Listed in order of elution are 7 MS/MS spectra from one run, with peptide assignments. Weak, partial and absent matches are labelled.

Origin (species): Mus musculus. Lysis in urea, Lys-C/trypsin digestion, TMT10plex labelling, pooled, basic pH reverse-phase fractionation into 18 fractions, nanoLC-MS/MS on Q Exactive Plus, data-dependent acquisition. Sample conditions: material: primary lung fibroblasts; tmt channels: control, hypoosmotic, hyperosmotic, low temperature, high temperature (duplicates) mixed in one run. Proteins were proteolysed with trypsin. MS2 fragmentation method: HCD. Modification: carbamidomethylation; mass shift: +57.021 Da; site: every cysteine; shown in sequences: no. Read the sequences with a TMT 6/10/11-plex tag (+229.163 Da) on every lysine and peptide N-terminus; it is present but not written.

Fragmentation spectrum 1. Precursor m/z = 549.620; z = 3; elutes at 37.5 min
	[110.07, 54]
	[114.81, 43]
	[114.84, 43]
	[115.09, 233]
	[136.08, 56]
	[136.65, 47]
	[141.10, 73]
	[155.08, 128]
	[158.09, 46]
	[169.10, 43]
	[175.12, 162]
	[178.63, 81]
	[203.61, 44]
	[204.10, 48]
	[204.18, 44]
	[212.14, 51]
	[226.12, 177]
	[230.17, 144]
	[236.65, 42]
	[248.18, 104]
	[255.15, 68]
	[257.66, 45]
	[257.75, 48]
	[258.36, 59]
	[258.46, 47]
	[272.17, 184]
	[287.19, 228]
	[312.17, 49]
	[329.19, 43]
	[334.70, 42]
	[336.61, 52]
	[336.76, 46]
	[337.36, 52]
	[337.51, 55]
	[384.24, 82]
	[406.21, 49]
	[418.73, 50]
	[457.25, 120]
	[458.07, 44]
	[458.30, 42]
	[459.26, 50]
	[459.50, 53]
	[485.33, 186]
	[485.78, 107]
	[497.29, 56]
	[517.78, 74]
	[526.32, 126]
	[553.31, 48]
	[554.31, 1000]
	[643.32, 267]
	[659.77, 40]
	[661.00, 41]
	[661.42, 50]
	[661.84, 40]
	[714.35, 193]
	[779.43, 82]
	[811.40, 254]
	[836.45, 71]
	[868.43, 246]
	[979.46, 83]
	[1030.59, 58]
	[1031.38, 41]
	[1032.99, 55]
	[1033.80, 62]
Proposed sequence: GPP(+15.99)GPQGPAGEQGPR (75%)
What each peak is: 554.31 b4 | 643.32 y6 | 811.40 y8 | 868.43 y9 | 287.19 b1 | 714.35 y7 | 272.17 y2 | 226.12 int(PQ) | 175.12 y1 | 230.17 tag ion | 155.08 int(GP) | 526.32 a4 | 457.25 y4 | 979.46 y10-17 | 779.43 b6 | 384.24 b2 | 141.10 int(PA-28) | 836.45 b7 | 255.15 y2-17 | 497.29 b3 | 406.21 y8^2 | 312.17 y3-17 | 158.09 y1-17 | 329.19 y3 | 169.10 int(PA)

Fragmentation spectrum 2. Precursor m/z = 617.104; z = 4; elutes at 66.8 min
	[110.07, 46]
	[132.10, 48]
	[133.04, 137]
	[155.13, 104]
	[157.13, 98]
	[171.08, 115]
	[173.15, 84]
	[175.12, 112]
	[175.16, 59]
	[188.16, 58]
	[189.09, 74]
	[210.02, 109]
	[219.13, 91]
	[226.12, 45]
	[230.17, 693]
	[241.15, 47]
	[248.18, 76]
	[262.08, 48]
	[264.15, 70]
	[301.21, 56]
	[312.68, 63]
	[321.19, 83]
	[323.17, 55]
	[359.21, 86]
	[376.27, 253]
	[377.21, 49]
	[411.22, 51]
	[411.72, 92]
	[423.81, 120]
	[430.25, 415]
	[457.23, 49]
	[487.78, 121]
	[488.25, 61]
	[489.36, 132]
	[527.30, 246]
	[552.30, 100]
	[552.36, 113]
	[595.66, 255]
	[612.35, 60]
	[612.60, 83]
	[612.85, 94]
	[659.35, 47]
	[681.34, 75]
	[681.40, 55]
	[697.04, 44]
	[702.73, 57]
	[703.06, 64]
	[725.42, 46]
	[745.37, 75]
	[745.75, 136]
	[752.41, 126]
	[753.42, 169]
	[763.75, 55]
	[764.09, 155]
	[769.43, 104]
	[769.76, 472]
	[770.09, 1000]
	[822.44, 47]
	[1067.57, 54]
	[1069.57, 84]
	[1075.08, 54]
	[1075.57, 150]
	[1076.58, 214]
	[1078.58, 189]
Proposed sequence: EEKEEEEQEKLK at M+1 (99%)
What each peak is: 230.17 tag ion | 376.27 y1 | 527.30 y11^4 | 489.36 y2 | 487.78 b4^2 | 423.81 y3^2 | 552.36 y5^2 | 552.30 b5^2 | 612.85 parent-17^4 iso1 | 359.21 b1 | 612.60 parent-17^4 | 681.34 b7^2 | 745.37 b8^2 | 488.25 b2 | 612.35 parent-18^4 | 702.73 y11^3 | 681.40 y7^2 | 659.35 b10^3 | 697.04 b11^3

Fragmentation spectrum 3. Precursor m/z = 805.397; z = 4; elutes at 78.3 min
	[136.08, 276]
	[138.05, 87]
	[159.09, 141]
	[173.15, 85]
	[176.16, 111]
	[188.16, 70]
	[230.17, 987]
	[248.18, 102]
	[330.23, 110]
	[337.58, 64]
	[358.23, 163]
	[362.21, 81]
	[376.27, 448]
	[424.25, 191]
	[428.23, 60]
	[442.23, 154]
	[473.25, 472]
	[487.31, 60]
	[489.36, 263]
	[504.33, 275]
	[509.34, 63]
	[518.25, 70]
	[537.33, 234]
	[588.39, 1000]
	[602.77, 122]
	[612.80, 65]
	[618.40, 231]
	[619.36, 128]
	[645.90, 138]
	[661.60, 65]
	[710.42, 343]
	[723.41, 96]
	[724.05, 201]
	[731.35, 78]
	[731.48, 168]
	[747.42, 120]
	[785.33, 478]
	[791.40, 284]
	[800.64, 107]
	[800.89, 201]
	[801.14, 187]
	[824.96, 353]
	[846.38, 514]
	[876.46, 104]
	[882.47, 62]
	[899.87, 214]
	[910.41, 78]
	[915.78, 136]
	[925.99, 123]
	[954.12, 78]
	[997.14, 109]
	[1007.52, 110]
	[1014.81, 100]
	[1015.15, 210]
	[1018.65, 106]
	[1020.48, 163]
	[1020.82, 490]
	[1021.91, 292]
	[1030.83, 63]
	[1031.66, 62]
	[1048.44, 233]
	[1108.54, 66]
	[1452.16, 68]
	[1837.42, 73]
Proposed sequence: QN(+0.98)GSNDSDRYSDNDEDSKIELK at M+1 (90%)
What each peak is: 588.39 y6^2 | 230.17 tag ion | 846.38 b6 | 785.33 b12^2 | 473.25 b2 | 376.27 y1 | 824.96 y10^2 | 710.42 y8^2 | 1021.91 b16^2 | 791.40 y16^3 | 136.08 Y immonium | 489.36 y2 | 1048.44 b8 | 618.40 y3 | 899.87 b14^2 | 724.05 y14^3 | 800.89 parent-17^4 | 801.14 parent-17^4 iso1 | 731.48 y4 | 358.23 b1 | 645.90 y7^2 | 915.78 y20^3 | 925.99 y12^2 | 602.77 b9^2 | 330.23 a1 | 1007.52 y13^2 | 800.64 parent-18^4 | 954.12 y21^3 | 910.41 b20^3 | 731.35 b5 | 882.47 y11^2

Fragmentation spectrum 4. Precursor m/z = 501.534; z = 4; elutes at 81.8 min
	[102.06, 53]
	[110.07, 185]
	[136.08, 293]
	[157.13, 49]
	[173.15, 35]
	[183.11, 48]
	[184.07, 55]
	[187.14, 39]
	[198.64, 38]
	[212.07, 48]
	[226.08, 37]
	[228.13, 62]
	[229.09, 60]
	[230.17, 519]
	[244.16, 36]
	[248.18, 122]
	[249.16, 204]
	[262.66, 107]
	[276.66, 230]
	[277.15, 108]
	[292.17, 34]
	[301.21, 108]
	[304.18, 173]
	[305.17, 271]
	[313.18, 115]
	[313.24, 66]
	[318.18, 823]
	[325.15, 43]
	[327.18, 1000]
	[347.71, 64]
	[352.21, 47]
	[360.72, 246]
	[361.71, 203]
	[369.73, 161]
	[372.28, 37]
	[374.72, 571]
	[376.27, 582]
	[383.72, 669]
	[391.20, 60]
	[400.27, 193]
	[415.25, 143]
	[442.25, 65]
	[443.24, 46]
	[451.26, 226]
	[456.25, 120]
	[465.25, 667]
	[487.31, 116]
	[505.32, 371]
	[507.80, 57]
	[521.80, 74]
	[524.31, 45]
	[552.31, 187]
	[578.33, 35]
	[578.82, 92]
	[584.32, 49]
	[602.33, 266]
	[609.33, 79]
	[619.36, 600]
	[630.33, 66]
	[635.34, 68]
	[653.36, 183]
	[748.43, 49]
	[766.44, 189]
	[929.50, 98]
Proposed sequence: ANHTIYINNLNEK at M+1 (99%)
What each peak is: 327.18 b4^2 | 318.18 b4-18^2 | 383.72 b5^2 | 465.25 b6^2 | 619.36 y3 | 376.27 y1 | 374.72 b5-18^2 | 230.17 tag ion | 505.32 y2 | 136.08 Y immonium | 602.33 y3-17 | 276.66 b3^2 | 249.16 int(IY-28) | 766.44 b5 | 552.31 b3 | 110.07 H immonium | 653.36 b4 | 415.25 b2 | 456.25 b6-18^2 | 487.31 y2-18 | 277.15 int(IY) | 301.21 b1 | 929.50 b6 | 578.82 b8^2 | 521.80 b7^2 | 635.34 b4-18 | 228.13 int(IN) | 391.20 int(YIN) | 229.09 int(NN) | 102.06 E immonium | 748.43 b5-18 | 524.31 a3 | 244.16 y2-18^2

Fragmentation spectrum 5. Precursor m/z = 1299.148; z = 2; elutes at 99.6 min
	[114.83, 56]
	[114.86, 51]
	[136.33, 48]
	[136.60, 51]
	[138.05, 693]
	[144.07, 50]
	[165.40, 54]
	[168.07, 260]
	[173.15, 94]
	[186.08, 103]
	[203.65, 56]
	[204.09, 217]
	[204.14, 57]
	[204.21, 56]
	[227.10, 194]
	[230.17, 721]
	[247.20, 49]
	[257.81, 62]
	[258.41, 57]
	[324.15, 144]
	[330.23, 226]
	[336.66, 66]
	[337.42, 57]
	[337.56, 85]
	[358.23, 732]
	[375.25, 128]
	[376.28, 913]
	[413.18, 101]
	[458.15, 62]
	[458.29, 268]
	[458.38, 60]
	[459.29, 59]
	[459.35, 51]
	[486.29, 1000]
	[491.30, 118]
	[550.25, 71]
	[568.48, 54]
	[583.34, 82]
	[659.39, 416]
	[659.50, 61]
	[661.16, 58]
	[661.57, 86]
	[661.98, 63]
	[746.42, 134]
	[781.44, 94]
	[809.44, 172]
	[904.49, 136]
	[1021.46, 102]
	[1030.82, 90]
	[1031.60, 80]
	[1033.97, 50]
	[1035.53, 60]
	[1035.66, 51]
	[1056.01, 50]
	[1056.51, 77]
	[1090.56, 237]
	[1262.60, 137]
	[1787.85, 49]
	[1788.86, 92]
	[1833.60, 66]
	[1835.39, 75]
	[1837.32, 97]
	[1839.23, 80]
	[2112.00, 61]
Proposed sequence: QQPPEPEWIGDGEGTSPADK at M+1 (99%)
What each peak is: 486.29 b2 | 376.28 y1 | 358.23 b1 | 230.17 tag ion | 659.39 y4 | 458.29 a2 | 1090.56 y9 | 330.23 a1 | 227.10 int(PE) | 809.44 b5 | 324.15 int(PPE) | 1262.60 y11 | 904.49 y7 | 746.42 y5 | 491.30 y2 | 413.18 int(PEW) | 781.44 a5 | 1788.86 y15 iso1 | 583.34 b3 | 1056.51 y18^2 iso1 | 550.25 int(PPEPE) | 1035.53 b7 | 1056.01 y18^2 | 1787.85 y15

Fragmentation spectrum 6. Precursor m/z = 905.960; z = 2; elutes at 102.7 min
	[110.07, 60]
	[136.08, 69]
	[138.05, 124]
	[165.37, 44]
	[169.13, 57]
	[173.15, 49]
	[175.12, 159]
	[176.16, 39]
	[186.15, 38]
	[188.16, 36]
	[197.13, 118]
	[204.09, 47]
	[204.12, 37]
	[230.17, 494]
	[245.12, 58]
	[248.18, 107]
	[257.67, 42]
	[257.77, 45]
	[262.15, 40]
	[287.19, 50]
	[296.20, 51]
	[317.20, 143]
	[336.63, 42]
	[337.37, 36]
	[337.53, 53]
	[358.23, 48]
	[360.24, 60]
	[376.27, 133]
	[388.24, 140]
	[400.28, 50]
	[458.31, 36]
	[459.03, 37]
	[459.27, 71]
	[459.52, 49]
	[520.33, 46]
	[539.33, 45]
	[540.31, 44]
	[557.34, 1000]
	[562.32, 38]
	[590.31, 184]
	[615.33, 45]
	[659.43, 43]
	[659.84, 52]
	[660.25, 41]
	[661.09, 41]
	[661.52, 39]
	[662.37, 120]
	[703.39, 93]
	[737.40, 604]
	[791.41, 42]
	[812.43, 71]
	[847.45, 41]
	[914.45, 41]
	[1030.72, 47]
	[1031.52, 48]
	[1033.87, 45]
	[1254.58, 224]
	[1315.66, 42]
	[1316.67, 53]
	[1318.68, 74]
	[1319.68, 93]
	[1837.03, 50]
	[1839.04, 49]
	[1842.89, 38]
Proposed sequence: SAW(+15.99)LSGYEDPVVSR (90%)
What each peak is: 557.34 y5 | 230.17 tag ion | 1254.58 b9 | 590.31 b3 | 175.12 y1 | 317.20 b1 | 388.24 b2 | 703.39 b4 | 136.08 Y immonium | 360.24 a2 | 245.12 y2-17 | 296.20 int(PVV) | 539.33 y5-18 | 540.31 y5-17 | 847.45 b6 | 262.15 y2 | 562.32 a3

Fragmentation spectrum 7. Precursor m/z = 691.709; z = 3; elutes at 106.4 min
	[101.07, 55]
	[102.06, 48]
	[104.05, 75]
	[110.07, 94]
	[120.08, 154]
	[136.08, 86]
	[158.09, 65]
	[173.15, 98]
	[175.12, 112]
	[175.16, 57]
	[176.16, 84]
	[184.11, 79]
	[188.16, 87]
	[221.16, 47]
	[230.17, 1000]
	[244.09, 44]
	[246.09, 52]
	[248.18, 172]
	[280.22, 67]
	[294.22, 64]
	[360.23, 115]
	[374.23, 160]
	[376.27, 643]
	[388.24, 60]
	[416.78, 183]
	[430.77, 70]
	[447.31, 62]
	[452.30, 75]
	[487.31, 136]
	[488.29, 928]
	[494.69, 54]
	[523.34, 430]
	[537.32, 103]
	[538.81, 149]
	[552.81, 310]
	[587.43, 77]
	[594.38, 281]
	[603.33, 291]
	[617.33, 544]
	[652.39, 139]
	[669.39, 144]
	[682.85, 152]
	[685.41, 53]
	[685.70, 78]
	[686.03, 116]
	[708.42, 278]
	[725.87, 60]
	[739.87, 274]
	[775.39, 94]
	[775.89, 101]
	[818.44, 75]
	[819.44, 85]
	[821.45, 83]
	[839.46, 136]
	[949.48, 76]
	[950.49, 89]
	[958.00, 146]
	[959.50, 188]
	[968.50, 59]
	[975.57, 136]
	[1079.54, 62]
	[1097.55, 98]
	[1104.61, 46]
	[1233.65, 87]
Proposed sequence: KCLDEEMNAFK at M+1 (99%)
What each peak is: 230.17 tag ion | 488.29 b4^2 | 376.27 y1 | 617.33 b6^2 | 523.34 y2 | 552.81 b5^2 | 594.38 y3 | 708.42 y4 | 739.87 b8^2 | 374.23 b2^2 | 120.08 F immonium | 682.85 b7^2 | 975.57 b4 | 839.46 y5 | 686.03 parent-17^3 iso1 | 775.89 b9^2 iso1 | 1097.55 y7 | 775.39 b9^2 | 950.49 y6-18 | 1233.65 b6 | 685.70 parent-17^3 | 587.43 b1 | 104.05 M immonium | 430.77 b3^2 | 294.22 b1^2 | 1079.54 y7-18 | 968.50 y6 | 246.09 int(MN) | 102.06 E immonium | 1104.61 b5